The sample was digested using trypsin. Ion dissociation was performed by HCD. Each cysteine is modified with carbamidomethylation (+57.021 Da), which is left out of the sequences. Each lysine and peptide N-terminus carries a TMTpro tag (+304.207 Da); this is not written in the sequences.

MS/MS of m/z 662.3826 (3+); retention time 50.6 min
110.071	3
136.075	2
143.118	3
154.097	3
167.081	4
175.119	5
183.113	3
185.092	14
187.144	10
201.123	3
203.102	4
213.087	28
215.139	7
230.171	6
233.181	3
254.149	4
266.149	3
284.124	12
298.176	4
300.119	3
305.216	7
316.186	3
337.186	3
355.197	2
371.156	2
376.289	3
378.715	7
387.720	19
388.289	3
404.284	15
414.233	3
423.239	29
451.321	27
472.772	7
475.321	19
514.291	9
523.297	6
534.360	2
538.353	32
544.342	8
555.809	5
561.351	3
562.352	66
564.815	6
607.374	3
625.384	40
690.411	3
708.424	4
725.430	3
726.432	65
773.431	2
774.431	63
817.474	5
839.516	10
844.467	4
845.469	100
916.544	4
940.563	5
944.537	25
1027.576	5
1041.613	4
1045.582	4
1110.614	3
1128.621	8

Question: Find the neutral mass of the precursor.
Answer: 1984.126 Da, found by subtracting 1.00728 from the m/z and multiplying the difference by 3.

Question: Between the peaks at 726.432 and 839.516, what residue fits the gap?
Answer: A gap of 113.084 fits leucine or isoleucine (L/I), residue mass 113.084.

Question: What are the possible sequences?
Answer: VASPDAVTTITSSK
Chance of being right: 0.99

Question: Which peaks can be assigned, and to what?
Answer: internal-SP-H2O at 167.081, internal-VT-H2O at 183.113, internal-SP at 185.092, internal-TI-CO at 187.144, internal-VT at 201.123, internal-TT at 203.102, internal-PD at 213.087, internal-TI at 215.139, internal-PDA at 284.124, internal-TTI-H2O at 298.176, internal-SPD at 300.119, intact tag at 305.216, internal-TTI at 316.186, internal-ASPD at 371.156, a1 at 376.289, b1 at 404.284, y1 at 451.321, b2 at 475.321, a3 at 534.360, y2 at 538.353, b3-H2O at 544.342, b3 at 562.352, y3-H2O at 607.374, y3 at 625.384, y4-H2O at 708.424, y4 at 726.432, b5 at 774.431, a6 at 817.474, y5 at 839.516, b6 at 845.469, a7 at 916.544, y6 at 940.563, b7 at 944.537, b8-H2O at 1027.576, y7 at 1041.613, b8 at 1045.582, b9-H2O at 1128.621

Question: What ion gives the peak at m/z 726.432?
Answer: The peak at m/z 726.432 is y4: the last 4 residues (TSSK), charge 1+.

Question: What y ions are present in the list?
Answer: y1, y2, y3, y4, y5, y6 and y7.